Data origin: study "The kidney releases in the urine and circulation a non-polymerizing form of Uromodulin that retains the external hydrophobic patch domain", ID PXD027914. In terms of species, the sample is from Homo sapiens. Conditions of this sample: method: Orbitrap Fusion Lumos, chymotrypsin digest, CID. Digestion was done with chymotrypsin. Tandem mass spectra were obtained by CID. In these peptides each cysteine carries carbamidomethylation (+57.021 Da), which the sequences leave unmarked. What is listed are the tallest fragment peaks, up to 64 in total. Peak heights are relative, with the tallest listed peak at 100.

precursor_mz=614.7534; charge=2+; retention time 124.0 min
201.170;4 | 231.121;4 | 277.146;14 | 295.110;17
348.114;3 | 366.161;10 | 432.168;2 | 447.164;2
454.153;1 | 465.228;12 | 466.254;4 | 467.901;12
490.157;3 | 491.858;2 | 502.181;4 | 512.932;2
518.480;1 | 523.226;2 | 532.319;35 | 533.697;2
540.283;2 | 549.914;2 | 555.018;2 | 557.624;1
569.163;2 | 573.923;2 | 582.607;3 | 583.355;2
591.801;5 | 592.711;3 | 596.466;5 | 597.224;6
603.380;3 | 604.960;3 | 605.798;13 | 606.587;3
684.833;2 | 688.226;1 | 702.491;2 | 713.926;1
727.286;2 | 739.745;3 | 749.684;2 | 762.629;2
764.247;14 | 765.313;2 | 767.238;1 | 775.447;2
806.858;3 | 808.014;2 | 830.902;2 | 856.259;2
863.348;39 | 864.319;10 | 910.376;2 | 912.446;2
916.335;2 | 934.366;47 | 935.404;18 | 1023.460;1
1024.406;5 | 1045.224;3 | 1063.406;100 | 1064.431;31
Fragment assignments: 366.161 y(3), 465.228 y(4), 727.286 y(6), 934.366 b(7), 1063.406 b(8)
Sequence: WWEDM[Oxidation]VAEF (prob. 99%)
Mods: oxidation on M5 | Precursor mass error: +1.3 ppm | Bond coverage: 5 of 8 | Taxon: Homo sapiens | Observed mass: 1227.492 Da | Termini: one end was not made by the enzyme